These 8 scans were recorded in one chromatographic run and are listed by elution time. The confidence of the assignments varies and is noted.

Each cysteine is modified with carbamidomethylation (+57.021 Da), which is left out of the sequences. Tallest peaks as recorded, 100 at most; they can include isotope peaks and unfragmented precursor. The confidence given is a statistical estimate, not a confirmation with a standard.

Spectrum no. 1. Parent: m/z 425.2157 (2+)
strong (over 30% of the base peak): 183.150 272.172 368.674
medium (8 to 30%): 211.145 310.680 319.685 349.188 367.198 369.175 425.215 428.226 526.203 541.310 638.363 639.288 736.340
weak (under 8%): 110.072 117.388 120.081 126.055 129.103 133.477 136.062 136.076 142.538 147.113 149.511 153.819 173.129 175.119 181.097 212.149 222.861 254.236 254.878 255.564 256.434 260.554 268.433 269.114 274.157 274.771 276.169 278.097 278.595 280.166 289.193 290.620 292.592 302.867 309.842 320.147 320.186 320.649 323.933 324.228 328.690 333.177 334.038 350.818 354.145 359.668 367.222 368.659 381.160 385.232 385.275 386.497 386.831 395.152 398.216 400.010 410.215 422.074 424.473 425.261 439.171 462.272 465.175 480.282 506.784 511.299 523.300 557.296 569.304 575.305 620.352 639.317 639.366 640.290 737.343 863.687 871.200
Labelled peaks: 175.119 [y1], 183.150 [a2], 211.145 [b2], 212.149 [b2 isotope], 272.172 [y2], 319.685 [y6-H3PO4++], 320.147 [y5++], 320.186 [y6-H3PO4++ isotope], 320.649 [y5++ isotope], 324.228 [b3], 359.668 [y6-H2O++], 368.674 [y6++], 369.175 [y6++ isotope], 425.215 [precursor++], 428.226 [y4-H3PO4], 439.171 [y3], 465.175 [internal PLSS(ph)], 480.282 [b5-H3PO4], 526.203 [y4], 541.310 [y5-H3PO4], 638.363 [y6-H3PO4], 639.288 [y5], 639.366 [y6-H3PO4 isotope], 640.290 [y5 isotope], 736.340 [y6], 737.343 [y6 isotope]
Assignment: LPLSS(ph)PR
P(correct): 85%
Lower-ranked matches: LPISS(ph)PR (prob. 10%)
Intensity explained: 73%
Backbone bonds with an ion: 6 of 6

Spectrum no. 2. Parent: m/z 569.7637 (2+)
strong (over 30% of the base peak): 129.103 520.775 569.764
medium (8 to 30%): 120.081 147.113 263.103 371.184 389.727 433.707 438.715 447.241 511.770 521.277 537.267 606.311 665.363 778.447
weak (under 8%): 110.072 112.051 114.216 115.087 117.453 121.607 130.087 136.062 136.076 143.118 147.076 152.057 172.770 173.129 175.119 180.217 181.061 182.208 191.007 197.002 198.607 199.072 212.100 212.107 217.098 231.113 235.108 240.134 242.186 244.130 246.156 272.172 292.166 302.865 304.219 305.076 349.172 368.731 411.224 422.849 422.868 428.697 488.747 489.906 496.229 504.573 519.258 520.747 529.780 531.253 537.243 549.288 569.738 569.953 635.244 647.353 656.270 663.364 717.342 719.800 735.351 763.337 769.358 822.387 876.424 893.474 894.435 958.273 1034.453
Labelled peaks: 120.081 [Imm-F], 129.103 [y1-H2O], 130.087 [y1-NH3], 136.076 [Imm-Y], 147.113 [y1], 235.108 [a2], 242.186 [internal LK], 244.130 [b4-NH3++], 263.103 [b2], 292.166 [y2-H2O], 389.727 [y7-H3PO4++], 411.224 [y3], 438.715 [y7++], 447.241 [y8-H3PO4++], 496.229 [y8++], 520.775 [precursor-H3PO4++], 521.277 [precursor-H3PO4++ isotope], 537.267 [y5-H3PO4], 569.764 [precursor++], 635.244 [y5], 665.363 [y6-H3PO4], 763.337 [y6], 778.447 [y7-H3PO4], 876.424 [y7], 893.474 [y8-H3PO4], 894.435 [b8-H3PO4]
Assignment: FDLKGS(ph)TYK
P(correct): 95%
Intensity explained: 65%
Backbone bonds with an ion: 6 of 8

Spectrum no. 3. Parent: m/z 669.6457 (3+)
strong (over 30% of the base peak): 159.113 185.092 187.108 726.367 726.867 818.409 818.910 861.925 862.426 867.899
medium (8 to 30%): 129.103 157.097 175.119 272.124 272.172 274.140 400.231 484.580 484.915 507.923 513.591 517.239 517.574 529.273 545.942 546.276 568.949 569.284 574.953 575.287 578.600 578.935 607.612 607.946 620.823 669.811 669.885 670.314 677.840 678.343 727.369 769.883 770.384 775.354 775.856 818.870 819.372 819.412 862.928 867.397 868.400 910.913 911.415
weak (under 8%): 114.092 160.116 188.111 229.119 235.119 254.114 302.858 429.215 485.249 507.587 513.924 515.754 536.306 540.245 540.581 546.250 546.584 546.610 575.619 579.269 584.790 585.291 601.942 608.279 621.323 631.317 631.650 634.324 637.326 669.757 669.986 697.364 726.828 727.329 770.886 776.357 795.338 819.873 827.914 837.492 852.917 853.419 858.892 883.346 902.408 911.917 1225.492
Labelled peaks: 157.097 [internal SP-CO], 159.113 [a2], 160.116 [a2 isotope], 175.119 [y1], 185.092 [internal SP], 187.108 [b2], 188.111 [b2 isotope], 254.114 [internal SPS-H2O], 272.124 [internal SPS], 274.140 [b3], 400.231 [y3], 429.215 [y7++], 529.273 [y4], 578.600 [y15+++], 578.935 [y15+++ isotope], 579.269 [y15+++ 2nd isotope], 584.790 [y10-H3PO4++], 585.291 [y10-H3PO4++ isotope], 607.612 [y16+++], 607.946 [y16+++ isotope], 608.279 [y16+++ 2nd isotope], 634.324 [y11-H3PO4++], 677.840 [y12-H3PO4++], 678.343 [y12-H3PO4++ isotope], 726.367 [y13-H3PO4++], 726.828 [y12++], 726.867 [y13-H3PO4++ isotope], 727.329 [y12++ isotope], 727.369 [y13-H3PO4++ 2nd isotope], 769.883 [y14-H3PO4++], 770.384 [y14-H3PO4++ isotope], 770.886 [y14-H3PO4++ 2nd isotope], 775.354 [y13++], 775.856 [y13++ isotope], 776.357 [y13++ 2nd isotope], 818.409 [y15-H3PO4++], 818.870 [y14++], 818.910 [y15-H3PO4++ isotope], 819.372 [y14++ isotope], 819.412 [y15-H3PO4++ 2nd isotope], 819.873 [y14++ 2nd isotope], 861.925 [y16-H3PO4++], 862.426 [y16-H3PO4++ isotope], 862.928 [y16-H3PO4++ 2nd isotope], 867.397 [y15++], 867.899 [y15++ isotope], 868.400 [y15++ 2nd isotope], 902.408 [y16-NH3++], 910.913 [y16++], 911.415 [y16++ isotope], 911.917 [y16++ 2nd isotope]
Assignment: SVSPSPSVLS(ph)EGRDEPQR
P(correct): 98%
Intensity explained: 72%
Backbone bonds with an ion: 9 of 17

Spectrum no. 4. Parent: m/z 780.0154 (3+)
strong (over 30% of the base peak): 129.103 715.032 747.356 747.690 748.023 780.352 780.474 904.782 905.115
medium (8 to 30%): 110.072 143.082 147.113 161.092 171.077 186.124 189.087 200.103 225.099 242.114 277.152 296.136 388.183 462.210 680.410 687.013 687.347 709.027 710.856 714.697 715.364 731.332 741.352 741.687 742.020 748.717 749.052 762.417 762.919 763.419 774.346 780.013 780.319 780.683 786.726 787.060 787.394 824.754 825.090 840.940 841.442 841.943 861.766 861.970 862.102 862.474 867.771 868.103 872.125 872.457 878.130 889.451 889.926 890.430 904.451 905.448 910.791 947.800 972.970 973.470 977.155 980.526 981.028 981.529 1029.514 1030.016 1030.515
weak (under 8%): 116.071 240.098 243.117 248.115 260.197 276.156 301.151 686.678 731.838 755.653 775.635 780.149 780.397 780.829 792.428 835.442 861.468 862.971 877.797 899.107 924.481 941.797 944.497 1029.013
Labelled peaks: 110.072 [Imm-H], 129.103 [y1-H2O], 147.113 [y1], 225.099 [b2], 260.197 [y2], 296.136 [b3], 462.210 [b5-H3PO4], 680.410 [y6], 747.356 [precursor-H3PO4+++], 747.690 [precursor-H3PO4+++ isotope], 748.023 [precursor-H3PO4+++ 2nd isotope], 774.346 [precursor-NH3+++], 780.013 [precursor+++], 780.352 [precursor+++ isotope], 780.683 [precursor+++ 2nd isotope], 840.940 [y16-H3PO4++], 841.442 [y16-H3PO4++ isotope], 841.943 [y16-H3PO4++ 2nd isotope], 889.926 [y16++], 890.430 [y16++ isotope], 972.970 [y18-H3PO4++], 973.470 [y18-H3PO4++ isotope]
Assignment: HSAPS(ph)PPVSVGS(ph)EEHPHSVLK
P(correct): 70%
Lower-ranked matches: HSAPS(ph)PPVS(ph)VGSEEHPHSVLK (prob. 15%)

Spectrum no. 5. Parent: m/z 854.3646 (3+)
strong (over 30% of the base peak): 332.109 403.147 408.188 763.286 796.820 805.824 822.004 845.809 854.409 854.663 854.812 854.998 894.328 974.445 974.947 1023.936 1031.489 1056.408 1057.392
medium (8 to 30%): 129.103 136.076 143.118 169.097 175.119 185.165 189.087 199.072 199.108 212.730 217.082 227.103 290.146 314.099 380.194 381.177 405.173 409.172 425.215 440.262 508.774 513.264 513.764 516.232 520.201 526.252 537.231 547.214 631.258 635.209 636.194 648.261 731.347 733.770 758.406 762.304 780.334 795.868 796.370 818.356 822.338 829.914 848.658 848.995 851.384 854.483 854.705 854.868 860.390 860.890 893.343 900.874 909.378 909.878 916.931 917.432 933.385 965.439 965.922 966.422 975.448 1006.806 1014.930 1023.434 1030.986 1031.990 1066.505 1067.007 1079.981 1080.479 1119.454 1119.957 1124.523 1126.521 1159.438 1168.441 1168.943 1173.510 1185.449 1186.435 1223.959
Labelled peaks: 175.119 [y1], 189.087 [a2], 199.072 [b2-H2O], 217.082 [b2], 314.099 [b3-H2O], 332.109 [b3], 403.147 [b4], 508.774 [y9++], 516.232 [b5], 631.258 [b6], 731.347 [y14-H3PO4++], 780.334 [y14++], 795.868 [y15-H3PO4++], 796.370 [y15-H3PO4++ isotope], 860.390 [y16-H3PO4++], 860.890 [y16-H3PO4++ isotope], 909.378 [y16++], 909.878 [y16++ isotope], 916.931 [y17-H3PO4++], 917.432 [y17-H3PO4++ isotope], 965.922 [y17++], 966.422 [y17++ isotope], 974.445 [y18-H3PO4++], 974.947 [y18-H3PO4++ isotope], 975.448 [y18-H3PO4++ 2nd isotope], 1014.930 [y18-NH3++], 1023.434 [y18++], 1023.936 [y18++ isotope], 1030.986 [y19-H3PO4++], 1031.489 [y19-H3PO4++ isotope], 1031.990 [y19-H3PO4++ 2nd isotope], 1066.505 [y20-H3PO4++], 1067.007 [y20-H3PO4++ isotope], 1079.981 [y19++], 1080.479 [y19++ isotope]
Assignment: DTDALDLEES(ph)SSSDHAERPPGPR
P(correct): 30%
Lower-ranked matches: DTDALDLEESSSS(ph)DHAERPPGPR (prob. 25%); DTDALDLEESS(ph)SSDHAERPPGPR (prob. 20%); DTDALDLEESSS(ph)SDHAERPPGPR (prob. 20%)

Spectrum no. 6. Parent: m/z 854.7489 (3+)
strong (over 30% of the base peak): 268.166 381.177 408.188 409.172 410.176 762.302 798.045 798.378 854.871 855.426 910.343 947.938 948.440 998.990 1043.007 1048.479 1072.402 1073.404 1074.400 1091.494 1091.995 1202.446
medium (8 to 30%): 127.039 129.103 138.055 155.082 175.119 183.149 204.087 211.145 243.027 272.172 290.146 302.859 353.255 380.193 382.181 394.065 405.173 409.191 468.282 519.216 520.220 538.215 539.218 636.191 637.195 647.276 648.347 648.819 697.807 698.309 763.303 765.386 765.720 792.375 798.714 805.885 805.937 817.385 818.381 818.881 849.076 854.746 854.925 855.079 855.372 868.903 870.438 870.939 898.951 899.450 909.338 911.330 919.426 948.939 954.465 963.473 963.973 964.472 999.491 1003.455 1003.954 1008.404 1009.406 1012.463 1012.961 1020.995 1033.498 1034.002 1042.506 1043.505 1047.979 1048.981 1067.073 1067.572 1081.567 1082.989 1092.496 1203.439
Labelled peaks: 175.119 [y1], 268.166 [b3], 272.172 [y2], 468.282 [b5], 648.819 [y12-H3PO4++], 697.807 [y12++], 698.309 [y12++ isotope], 798.045 [y23+++], 798.378 [y23+++ isotope], 798.714 [y23+++ 2nd isotope], 849.076 [precursor-NH3+++], 854.746 [precursor+++], 855.079 [precursor+++ isotope], 868.903 [y16++], 870.438 [y17-H3PO4++], 870.939 [y17-H3PO4++ isotope], 898.951 [y18-H3PO4++], 899.450 [y18-H3PO4++ isotope], 919.426 [y17++], 947.938 [y18++], 948.440 [y18++ isotope], 948.939 [y18++ 2nd isotope], 963.473 [y19-H3PO4++], 963.973 [y19-H3PO4++ isotope], 964.472 [y19-H3PO4++ 2nd isotope], 998.990 [y20-H3PO4++], 999.491 [y20-H3PO4++ isotope], 1003.455 [y19-H2O++], 1003.954 [y19-H2O++ isotope], 1012.463 [y19++], 1012.961 [y19++ isotope], 1042.506 [y21-H3PO4++], 1043.007 [y21-H3PO4++ isotope], 1043.505 [y21-H3PO4++ 2nd isotope], 1047.979 [y20++], 1048.479 [y20++ isotope], 1048.981 [y20++ 2nd isotope], 1082.989 [y21-NH3++], 1091.494 [y21++], 1091.995 [y21++ isotope], 1092.496 [y21++ 2nd isotope]
Assignment: LGPLSAEGTTGLAPAGQTSEES(ph)RPR
P(correct): 35%
Lower-ranked matches: LGPLSAEGTTGLAPAGQTS(ph)EESRPR (prob. 35%); LGPLSAEGTTGLAPAGQT(ph)SEESRPR (prob. 20%)

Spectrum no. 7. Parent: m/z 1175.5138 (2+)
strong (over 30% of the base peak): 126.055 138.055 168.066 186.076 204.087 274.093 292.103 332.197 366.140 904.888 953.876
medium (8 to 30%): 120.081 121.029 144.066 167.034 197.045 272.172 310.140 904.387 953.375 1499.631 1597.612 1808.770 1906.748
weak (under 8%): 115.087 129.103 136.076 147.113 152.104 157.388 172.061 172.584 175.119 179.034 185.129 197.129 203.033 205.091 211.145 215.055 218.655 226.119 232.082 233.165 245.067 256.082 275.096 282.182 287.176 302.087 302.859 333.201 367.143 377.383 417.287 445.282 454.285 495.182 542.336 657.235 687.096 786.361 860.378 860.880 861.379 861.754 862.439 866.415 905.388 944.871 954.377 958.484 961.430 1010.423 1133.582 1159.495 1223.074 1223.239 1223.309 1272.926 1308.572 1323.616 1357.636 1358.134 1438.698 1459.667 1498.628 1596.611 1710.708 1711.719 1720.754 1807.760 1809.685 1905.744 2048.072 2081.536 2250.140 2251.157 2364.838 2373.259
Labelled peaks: 120.081 [Imm-F], 136.076 [Imm-Y], 175.119 [y1], 185.129 [b2], 332.197 [b3], 333.201 [b3 isotope], 417.287 [a4], 445.282 [b4], 542.336 [b5], 904.387 [y16-H3PO4++], 944.871 [y16-NH3++], 953.375 [y16++], 1498.628 [y13-H3PO4], 1596.611 [y13], 1597.612 [y13 isotope], 1710.708 [y15-H3PO4], 1711.719 [y15-H3PO4 isotope], 1807.760 [y16-H3PO4], 1905.744 [y16]
Assignment: LAFLPPDPTYTLMCDES(ph)GSR
P(correct): 45%
Lower-ranked matches: LAFLPPDPTYTLMCDESGS(ph)R (prob. 25%); LAFLPPDPTYT(ph)LMCDESGSR (prob. 15%)

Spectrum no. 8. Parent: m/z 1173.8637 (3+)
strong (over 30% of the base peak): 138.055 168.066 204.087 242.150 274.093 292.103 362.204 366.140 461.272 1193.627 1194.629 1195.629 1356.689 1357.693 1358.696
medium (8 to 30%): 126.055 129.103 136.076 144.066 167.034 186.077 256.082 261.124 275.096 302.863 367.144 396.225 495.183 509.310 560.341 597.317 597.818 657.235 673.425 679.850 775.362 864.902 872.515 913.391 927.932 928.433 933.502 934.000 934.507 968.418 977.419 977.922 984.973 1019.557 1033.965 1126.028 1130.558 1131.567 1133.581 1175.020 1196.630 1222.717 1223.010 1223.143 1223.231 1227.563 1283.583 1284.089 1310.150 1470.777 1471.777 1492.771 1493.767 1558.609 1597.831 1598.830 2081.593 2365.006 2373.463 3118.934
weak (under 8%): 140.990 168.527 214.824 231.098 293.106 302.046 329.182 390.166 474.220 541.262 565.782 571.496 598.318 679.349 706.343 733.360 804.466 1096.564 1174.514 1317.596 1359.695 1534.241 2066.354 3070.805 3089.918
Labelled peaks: 129.103 [y1-H2O], 136.076 [Imm-Y], 242.150 [b2], 329.182 [b3], 362.204 [y3], 390.166 [internal PYE], 396.225 [internal PGLQ], 461.272 [y4], 509.310 [internal PGLQI], 541.262 [b5-H2O], 560.341 [y5], 597.317 [y10++], 673.425 [y6], 706.343 [b6], 733.360 [internal PYEMLV], 775.362 [b7-H3PO4], 804.466 [y7], 933.502 [y8], 934.507 [y8 isotope], 1096.564 [y9], 1193.627 [y10], 1194.629 [y10 isotope], 1195.629 [y10 2nd isotope], 1196.630 [y10 3rd isotope], 1356.689 [y11], 1357.693 [y11 isotope], 1358.696 [y11 2nd isotope], 1359.695 [y11 3rd isotope], 1597.831 [y13], 1598.830 [y13 isotope]
Assignment: LQSTEFS(ph)PSGSETGS(ph)PGLQIYPYEMLVVTNK
P(correct): 45%
Lower-ranked matches: LQSTEFS(ph)PSGS(ph)ETGSPGLQIYPYEMLVVTNK (prob. 10%); LQSTEFS(ph)PS(ph)GSETGSPGLQIYPYEMLVVTNK (prob. 10%); LQSTEFSPS(ph)GSETGS(ph)PGLQIYPYEMLVVTNK (prob. 5%)

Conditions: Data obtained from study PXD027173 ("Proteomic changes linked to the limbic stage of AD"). Taxon: Homo sapiens. Recorded for this sample: material: brain tissue, entorhinal cortex; clinical group: Alzheimer's disease (Braak stage III-IV); extract: Fe(III)-IMAC phosphopeptide enrichment. The protease here was trypsin. Instrument: Q Exactive HF; fragmentation: HCD.